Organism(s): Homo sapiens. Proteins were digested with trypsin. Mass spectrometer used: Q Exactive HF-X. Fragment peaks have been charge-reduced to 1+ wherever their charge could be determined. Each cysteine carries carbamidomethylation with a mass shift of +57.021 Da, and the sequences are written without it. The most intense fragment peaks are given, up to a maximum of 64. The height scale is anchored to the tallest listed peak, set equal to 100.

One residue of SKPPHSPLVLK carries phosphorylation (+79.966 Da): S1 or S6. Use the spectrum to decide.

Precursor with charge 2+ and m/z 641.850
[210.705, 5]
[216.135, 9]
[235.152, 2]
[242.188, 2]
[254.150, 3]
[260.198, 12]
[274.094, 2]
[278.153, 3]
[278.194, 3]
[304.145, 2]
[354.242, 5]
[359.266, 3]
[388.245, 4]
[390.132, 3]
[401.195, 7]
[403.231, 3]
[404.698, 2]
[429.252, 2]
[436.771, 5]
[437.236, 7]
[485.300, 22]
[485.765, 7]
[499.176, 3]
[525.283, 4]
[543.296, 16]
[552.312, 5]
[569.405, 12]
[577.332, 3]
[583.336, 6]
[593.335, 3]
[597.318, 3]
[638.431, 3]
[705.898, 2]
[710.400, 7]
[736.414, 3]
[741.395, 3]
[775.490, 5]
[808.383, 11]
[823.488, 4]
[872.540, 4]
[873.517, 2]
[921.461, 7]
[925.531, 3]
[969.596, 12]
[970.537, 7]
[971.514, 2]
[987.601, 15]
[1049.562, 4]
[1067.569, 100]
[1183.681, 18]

Assigned site S6: SKPPHS[+79.9663]PLVLK. A fit to b2 at 216.135, y8(2+) at 485.765 and y9 at 1067.569 is obtained with S6 and not with S1.

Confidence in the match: 0.99
Labelled peaks: {"216.135": "b2", "242.188": "y2-H2O", "260.198": "y2", "359.266": "y3", "388.245": "y7-H3PO4(2+)", "436.771": "y8-H3PO4(2+)", "437.236": "y7(2+)", "485.300": "y9-H3PO4(2+)", "485.765": "y8(2+)", "499.176": "int(PPHS[+79.9663])", "525.283": "y9-H2O(2+)", "569.405": "y5", "638.431": "y6-H3PO4", "775.490": "y7-H3PO4", "872.540": "y8-H3PO4", "925.531": "b9-H3PO4", "969.596": "y9-H3PO4", "1049.562": "y9-H2O", "1067.569": "y9"}